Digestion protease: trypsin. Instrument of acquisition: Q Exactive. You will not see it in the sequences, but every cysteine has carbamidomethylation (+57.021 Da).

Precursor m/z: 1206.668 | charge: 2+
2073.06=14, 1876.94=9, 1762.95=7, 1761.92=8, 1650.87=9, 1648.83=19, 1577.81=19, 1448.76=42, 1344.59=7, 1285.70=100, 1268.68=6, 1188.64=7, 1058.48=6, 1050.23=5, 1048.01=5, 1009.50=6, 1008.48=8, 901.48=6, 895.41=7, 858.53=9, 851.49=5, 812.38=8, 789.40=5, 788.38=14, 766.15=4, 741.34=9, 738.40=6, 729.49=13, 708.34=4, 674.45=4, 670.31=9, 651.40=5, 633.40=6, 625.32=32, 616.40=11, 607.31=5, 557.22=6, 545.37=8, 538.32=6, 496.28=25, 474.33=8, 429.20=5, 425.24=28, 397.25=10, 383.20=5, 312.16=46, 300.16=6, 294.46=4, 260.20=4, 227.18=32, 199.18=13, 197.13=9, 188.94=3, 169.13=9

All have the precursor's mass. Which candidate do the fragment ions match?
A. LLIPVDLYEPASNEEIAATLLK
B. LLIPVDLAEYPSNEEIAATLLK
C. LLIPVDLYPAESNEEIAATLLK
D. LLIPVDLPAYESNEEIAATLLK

Option: B; peptide: LLIPVDLAEYPSNEEIAATLLK.

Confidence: 99%
Fragment annotation: y2 at 260.20; y4 at 474.33; y5 at 545.37; y6 at 616.40; y7 at 729.49; y8 at 858.53; y11 at 1188.64; y12 at 1285.70; y13 at 1448.76; y14 at 1577.81; y14^2 at 789.40; y15 at 1648.83; y16 at 1761.92; y17 at 1876.94; y19 at 2073.06; b2 at 227.18; b6 at 651.40; y12-NH3 at 1268.68; b6-H2O at 633.40; a2 at 199.18; PV-CO internal at 169.13; PV internal at 197.13; DLA internal at 300.16; PVD internal at 312.16; IPVD internal at 425.24; DLAE internal at 429.20; PVDLA internal at 496.28; PSNEE internal at 557.22; PVDLAE internal at 625.32; PSNEEI internal at 670.31